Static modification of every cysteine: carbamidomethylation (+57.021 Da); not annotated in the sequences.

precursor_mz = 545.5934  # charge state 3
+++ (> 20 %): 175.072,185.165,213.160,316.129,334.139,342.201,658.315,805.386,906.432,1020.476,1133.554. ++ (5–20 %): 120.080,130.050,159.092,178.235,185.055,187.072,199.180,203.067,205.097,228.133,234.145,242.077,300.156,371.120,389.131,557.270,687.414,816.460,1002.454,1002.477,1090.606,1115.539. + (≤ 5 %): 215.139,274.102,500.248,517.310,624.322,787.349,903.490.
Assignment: DSGEILNTFTGHESK
Probability: 99%
Modified residues: none
Mass error: -0.0 ppm
Share of listed intensity explained: 50%
Bond coverage: 10 of 14
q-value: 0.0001
Species: Trichoplusia ni
Precursor neutral mass: 1633.758 Da
Order not fixed by the main ion series: D1-S2, G3-E4, H12-E13, S14-K15
Peak labels: y2 234.145; y4 500.248; y5 557.270; y6 658.315; y7 805.386; y8 906.432; y9 1020.476; y10 1133.554; b2 203.067; b4 389.131; b2-H2O 185.055; b3-H2O 242.077; b4-H2O 371.120; a2 175.072; int GE 187.072; int LN 228.133; int SGE 274.102; int GEI 300.156; immonium F 120.080

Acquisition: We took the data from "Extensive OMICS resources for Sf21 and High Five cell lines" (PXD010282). Species listed for the study: Spodoptera frugiperda and Trichoplusia ni. Sample details: strain: High Five; material: cells; extract: tryptic peptides, high pH reversed-phase prefractionated; method: MaxQuant Andromeda peak list, HCD FTMS. Proteins were subjected to digestion with trypsin. Processing: isotope clusters collapsed and converted to charge 1; other peaks left as measured.